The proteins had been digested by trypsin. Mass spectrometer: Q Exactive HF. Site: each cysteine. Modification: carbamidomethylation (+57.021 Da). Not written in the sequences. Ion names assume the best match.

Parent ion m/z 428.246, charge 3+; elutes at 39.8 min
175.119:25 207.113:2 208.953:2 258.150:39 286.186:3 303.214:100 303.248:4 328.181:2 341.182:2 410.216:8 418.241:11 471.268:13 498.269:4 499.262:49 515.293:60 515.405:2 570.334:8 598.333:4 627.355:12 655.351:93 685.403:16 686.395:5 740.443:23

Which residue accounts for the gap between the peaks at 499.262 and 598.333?
They sit 99.071 apart, and that matches valine (V) (residue mass 99.068).

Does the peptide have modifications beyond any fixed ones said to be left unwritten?
No modifications to list.

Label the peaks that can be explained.
y1 +R (175.12) | y2 +K (303.21) | y3 +D (418.24) | y4 +P (515.29) | y4^2 (258.15) | y6 +GI (685.40) | b5 (499.26) | b6 +V (598.33) | b7 +G (655.35) | b7^2 (328.18) | y2-NH3 (286.19) | y4-NH3 (498.27) | b4-H2O (410.22) | a5 (471.27) | a6 (570.33) | a7 (627.36) | PDK internal (341.18)

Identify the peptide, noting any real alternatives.
RPSSAVGIPDKR (99%)

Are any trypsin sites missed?
The missed-cleavage count is 1, with no cut after K11.

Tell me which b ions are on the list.
b5, b6 and b7.

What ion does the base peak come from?
The annotation at m/z 303.214 is y2, which stands for the last 2 residues (KR), charge 1+.

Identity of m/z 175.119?
m/z 175.119 is assigned as y1, that is, the last residue (R), charge 1+.